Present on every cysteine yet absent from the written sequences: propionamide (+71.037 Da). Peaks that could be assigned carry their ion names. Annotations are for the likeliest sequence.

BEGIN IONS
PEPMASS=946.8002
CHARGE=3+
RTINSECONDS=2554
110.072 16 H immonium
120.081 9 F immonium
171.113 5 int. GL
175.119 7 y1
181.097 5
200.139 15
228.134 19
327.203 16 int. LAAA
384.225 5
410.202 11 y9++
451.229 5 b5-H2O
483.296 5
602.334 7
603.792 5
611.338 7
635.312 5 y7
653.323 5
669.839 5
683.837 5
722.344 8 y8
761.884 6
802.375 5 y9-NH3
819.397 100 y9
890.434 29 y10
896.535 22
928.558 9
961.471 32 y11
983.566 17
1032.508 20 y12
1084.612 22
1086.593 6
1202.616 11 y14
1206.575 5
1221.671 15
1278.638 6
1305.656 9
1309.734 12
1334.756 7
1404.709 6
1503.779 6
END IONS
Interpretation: GNPTVEAEVHLEGGFVGLAAAPSGASTGSR (prob. 0.90)
Mods: none; Formula: C121H192N36O43; Theoretical neutral mass: 2837.3944 Da; Share of listed intensity explained: 55%; Stretches of unproven order: G1-V16, G17-L18, G24-S29

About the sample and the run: The sample was digested using trypsin. Run on Q Exactive.